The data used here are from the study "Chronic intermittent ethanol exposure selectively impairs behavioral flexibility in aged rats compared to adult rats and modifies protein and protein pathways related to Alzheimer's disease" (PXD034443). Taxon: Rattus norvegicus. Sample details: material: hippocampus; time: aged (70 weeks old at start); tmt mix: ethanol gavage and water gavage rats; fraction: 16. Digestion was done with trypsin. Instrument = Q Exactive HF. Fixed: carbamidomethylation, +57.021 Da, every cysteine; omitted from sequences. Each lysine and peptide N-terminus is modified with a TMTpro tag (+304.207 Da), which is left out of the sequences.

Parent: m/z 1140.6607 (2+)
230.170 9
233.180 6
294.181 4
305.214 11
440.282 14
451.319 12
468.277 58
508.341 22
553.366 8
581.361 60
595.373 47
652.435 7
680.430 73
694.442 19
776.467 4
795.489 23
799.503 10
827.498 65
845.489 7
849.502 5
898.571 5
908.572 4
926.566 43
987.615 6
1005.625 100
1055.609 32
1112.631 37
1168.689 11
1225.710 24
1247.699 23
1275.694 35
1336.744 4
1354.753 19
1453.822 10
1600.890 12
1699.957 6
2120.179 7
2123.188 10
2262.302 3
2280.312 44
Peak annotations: intact tag at 305.214; a1 at 440.282; y1 at 451.319; b1 at 468.277; y2 at 508.341; a2 at 553.366; b2 at 581.361; y3 at 595.373; a3 at 652.435; b3 at 680.430; y4 at 694.442; y5 at 795.489; a4 at 799.503; b4 at 827.498; a5 at 898.571; y6 at 908.572; b5 at 926.566; y7-18 at 987.615; y7 at 1005.625; b6 at 1055.609; b7 at 1112.631; y8 at 1168.689; y9 at 1225.710; a8 at 1247.699; b8 at 1275.694; y10-18 at 1336.744; y10 at 1354.753; y11 at 1453.822; y12 at 1600.890; y13 at 1699.957; precursor at 2280.312
Interpretation: YIVFVEGYPLTVSGK
Confidence: confident
Elemental formula: C97[13C]14H172N18[15N]4O28
Calculated monoisotopic mass: 2279.3063 Da
Explained intensity: 94%
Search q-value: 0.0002
Stretches of unproven order: none